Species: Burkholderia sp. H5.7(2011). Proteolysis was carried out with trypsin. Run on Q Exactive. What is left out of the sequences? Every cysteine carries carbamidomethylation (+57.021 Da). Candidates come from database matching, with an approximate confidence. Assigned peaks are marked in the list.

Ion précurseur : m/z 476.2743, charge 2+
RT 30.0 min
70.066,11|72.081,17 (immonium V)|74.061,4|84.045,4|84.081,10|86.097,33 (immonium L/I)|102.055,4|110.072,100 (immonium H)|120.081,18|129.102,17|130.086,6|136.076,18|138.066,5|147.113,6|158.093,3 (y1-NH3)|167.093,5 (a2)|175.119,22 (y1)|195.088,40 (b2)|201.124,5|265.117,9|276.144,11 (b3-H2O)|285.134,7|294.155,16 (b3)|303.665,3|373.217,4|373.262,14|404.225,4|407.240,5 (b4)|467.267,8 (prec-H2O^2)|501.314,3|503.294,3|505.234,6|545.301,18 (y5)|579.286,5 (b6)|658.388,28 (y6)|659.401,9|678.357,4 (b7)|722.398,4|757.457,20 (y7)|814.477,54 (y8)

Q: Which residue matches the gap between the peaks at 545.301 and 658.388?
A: The residue mass of leucine or isoleucine (L/I) is 113.084, which matches the gap of 113.087.

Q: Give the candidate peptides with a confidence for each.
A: HGVIGDVVR
Match confidence: very strong, 99%

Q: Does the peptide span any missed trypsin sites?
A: Count: 0.

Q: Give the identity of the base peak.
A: The peak at m/z 110.072 belongs to immonium H, i.e. the immonium ion of histidine.